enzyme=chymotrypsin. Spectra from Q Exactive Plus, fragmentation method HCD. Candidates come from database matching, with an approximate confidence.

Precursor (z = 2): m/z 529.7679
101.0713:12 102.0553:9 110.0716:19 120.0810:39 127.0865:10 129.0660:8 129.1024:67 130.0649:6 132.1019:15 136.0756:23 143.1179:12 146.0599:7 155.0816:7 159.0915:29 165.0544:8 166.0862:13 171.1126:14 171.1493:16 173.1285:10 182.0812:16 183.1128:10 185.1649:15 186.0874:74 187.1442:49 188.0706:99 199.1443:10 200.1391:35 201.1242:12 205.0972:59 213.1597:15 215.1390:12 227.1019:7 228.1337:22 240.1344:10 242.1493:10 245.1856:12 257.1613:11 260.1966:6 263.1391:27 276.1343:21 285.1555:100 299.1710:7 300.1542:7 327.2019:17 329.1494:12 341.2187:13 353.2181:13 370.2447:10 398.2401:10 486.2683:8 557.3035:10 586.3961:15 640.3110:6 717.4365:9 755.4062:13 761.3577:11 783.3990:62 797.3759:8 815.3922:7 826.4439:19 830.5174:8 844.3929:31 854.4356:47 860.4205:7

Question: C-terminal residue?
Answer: W (tryptophan).

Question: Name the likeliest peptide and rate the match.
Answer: TLDRAPEAW
Probability correct: 0.99

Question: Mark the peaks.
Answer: 783.40 b7, 205.10 y1, 187.14 a2, 854.44 b8, 844.39 y7, 159.09 W immonium, 276.13 y2, 826.44 a8, 755.41 a7, 215.14 b2, 557.30 b5, 102.06 E immonium, 486.27 b4

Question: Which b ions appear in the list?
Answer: b2, b4, b5, b7 and b8.

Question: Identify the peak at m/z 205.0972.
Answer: The peak at m/z 205.0972 comes from y1, that is, the last residue (W), charge 1+.

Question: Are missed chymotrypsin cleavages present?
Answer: The sequence shows 1: after L2.

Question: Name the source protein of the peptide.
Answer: NADH-cytochrome b5 reductase 3 (CYB5R3, P00387), residues 238 to 246.